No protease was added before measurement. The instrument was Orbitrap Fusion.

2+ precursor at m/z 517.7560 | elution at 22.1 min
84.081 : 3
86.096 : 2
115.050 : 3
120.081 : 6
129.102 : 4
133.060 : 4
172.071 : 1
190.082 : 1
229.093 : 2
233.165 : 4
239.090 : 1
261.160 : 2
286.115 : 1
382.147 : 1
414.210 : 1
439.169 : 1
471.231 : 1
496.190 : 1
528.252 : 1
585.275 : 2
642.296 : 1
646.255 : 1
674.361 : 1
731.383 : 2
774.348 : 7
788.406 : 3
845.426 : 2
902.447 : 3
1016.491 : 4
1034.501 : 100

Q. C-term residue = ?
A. Glycine, written G.

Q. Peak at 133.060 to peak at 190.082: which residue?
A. Observed difference: 57.022. Matching residue: glycine (G). Residue mass: 57.021.

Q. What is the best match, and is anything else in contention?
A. FLKGGGGGGGGGGG 0.99

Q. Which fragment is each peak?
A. y2 = 133.060, y3 = 190.082, y11 = 646.255, y12 = 774.348, b2 = 261.160, b8 = 674.361, b9 = 731.383, b10 = 788.406, b11 = 845.426, b12 = 902.447, y2-H2O = 115.050, y3-H2O = 172.071, y4-H2O = 229.093, b11-H2O^2 = 414.210, b13-H2O^2 = 471.231, a2 = 233.165, prec = 1034.501, Imm-K-NH3 = 84.081, Imm-L/I = 86.096, Imm-F = 120.081

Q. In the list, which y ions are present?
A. y2, y3, y11 and y12.

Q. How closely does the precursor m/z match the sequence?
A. The m/z calculates to 517.7543, so the error is +3.2 ppm.

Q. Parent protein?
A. Calpain small subunit 1 (CAPNS1, P04632), residues 7 to 20.